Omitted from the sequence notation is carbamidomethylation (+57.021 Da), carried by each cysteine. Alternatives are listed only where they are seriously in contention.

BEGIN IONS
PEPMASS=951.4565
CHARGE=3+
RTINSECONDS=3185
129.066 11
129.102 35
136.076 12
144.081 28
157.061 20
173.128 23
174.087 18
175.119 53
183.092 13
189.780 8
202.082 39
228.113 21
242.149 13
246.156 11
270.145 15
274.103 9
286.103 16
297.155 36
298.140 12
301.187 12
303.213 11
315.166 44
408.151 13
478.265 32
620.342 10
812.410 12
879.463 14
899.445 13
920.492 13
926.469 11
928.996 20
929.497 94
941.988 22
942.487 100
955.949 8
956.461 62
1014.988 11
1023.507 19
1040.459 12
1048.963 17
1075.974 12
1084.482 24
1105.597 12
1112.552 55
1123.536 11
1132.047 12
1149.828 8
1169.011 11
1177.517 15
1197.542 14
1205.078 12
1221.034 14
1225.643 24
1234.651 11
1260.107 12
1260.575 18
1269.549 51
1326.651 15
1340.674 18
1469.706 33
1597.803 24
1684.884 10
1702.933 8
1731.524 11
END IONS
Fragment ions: y_1 at 175.119 | y_2 at 303.213 | y_6 at 812.410 | y_7 at 899.445 | y_8 at 956.461 | y_10 at 1112.552 | y_11 at 1225.643 | y_12 at 1340.674 | y_13 at 1469.706 | y_14 at 1597.803 | y_18++ at 1023.507 | y_21++ at 1205.078 | b_2 at 202.082 | b_3 at 315.166 | y_18-NH3++ at 1014.988 | y_22-H2O++ at 1260.107 | y_22-NH3++ at 1260.575 | b_3-H2O at 297.155 | b_3-NH3 at 298.140 | a_2 at 174.087 | int(TDG) at 274.103 | Imm-Y at 136.076
Ranked matches:
#1 NSIQFTDGYEVKEDIGVGSYSVCKR as its M+1 isotope: 0.90
Monoisotopic mass: 2850.3494 Da
Explained intensity: 40%
From protein: Ribosomal protein S6 kinase alpha-3 (RPS6KA3, P51812)
Observed mass: 2851.348 Da (M+1 peak)
Residues the ladder does not order: N1-S2, F5-D7, G8-V11, G16-V17, Y20-C23

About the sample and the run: The sample was prepared from Homo sapiens. Experimental condition: clinical group: histologically normal; time: fetal; material: ovary; extract: basic reversed-phase peptide fractionation; method: basic reversed-phase fractionation, LTQ Orbitrap Elite; fraction: 08. The protease here was trypsin. Peptide fragmentation: HCD.